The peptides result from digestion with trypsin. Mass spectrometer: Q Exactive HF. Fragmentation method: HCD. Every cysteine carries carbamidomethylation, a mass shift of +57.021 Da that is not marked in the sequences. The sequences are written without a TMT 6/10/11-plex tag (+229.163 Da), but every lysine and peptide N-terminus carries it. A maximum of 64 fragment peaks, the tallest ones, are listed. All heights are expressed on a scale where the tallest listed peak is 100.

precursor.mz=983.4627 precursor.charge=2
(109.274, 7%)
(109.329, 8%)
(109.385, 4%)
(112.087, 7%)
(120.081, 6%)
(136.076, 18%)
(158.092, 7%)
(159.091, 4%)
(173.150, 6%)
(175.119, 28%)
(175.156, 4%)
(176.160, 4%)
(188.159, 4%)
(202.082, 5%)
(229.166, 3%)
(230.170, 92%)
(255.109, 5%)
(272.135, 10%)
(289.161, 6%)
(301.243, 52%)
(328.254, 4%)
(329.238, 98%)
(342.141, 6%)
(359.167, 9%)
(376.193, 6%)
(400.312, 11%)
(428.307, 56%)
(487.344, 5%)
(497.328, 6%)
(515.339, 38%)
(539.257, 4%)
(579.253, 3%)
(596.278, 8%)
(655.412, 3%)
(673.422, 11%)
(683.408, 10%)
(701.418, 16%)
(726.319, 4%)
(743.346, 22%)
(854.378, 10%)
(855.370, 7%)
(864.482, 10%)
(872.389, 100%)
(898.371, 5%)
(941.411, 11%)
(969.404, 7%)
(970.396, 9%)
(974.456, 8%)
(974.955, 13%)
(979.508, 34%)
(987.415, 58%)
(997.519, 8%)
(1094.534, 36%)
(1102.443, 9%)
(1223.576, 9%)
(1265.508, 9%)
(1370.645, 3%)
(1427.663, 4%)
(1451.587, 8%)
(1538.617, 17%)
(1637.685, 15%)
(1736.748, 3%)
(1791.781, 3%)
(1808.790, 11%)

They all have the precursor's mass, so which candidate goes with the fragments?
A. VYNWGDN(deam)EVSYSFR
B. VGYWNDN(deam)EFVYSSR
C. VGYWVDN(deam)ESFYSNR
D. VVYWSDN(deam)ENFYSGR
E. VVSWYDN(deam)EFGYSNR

VVSWYDN(deam)EFGYSNR, choice E.

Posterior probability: 99%
Marked peaks: 175.119 y1, 289.161 y2, 376.193 y3, 539.257 y4, 596.278 y5, 743.346 y6, 872.389 y7, 987.415 y8, 1102.443 y9, 1265.508 y10, 1451.587 y11, 1538.617 y12, 1637.685 y13, 329.238 b1, 428.307 b2, 515.339 b3, 701.418 b4, 864.482 b5, 979.508 b6, 1094.534 b7, 1223.576 b8, 1370.645 b9, 1427.663 b10, 158.092 y1-NH3, 272.135 y2-NH3, 359.167 y3-NH3, 579.253 y5-NH3, 726.319 y6-NH3, 854.378 y7-H2O, 855.370 y7-NH3, 969.404 y8-H2O, 970.396 y8-NH3, 497.328 b3-H2O, 683.408 b4-H2O, 301.243 a1, 400.312 a2, 487.344 a3, 673.422 a4, 974.456 precursor-H2O++, 974.955 precursor-NH3++, 202.082 internal-SN, 112.087 imm(R-NH3), 120.081 imm(F), 136.076 imm(Y), 159.091 imm(W), 230.170 intact tag